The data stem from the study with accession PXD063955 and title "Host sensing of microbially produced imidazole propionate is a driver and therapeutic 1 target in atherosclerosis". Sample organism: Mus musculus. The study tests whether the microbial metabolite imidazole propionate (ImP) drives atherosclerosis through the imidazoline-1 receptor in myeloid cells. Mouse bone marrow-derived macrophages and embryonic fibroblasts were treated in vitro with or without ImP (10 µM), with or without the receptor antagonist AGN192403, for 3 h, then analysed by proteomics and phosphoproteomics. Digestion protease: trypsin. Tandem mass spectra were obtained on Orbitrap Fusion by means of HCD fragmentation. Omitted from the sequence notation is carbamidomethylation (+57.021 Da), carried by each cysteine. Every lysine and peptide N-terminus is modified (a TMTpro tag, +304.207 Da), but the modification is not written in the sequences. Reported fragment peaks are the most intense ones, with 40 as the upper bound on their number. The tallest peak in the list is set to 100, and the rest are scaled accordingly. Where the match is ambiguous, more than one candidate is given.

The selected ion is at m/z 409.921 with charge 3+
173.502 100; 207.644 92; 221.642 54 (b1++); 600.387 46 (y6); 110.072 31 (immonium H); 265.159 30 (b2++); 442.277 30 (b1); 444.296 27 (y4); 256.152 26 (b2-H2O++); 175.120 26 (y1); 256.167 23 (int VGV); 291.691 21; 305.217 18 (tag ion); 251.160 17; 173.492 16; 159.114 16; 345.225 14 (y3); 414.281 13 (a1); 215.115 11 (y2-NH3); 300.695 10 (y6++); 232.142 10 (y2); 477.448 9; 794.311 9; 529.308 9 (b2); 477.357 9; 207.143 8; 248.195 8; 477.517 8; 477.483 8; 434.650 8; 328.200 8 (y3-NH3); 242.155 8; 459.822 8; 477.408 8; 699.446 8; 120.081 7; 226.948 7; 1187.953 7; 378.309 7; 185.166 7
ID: HSVGVVIGR
Match probability: 99%
Mods: only the fixed ones | Chemical formula: C48[13C]7H95N15[15N]2O14 | Calculated mass: 1226.7420 Da | Share of listed intensity explained: 49% | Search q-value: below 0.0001 | Protein: Far upstream element-binding protein 2 (Khsrp, Q3U0V1) | Location: 333-341 | Taxon: Mus musculus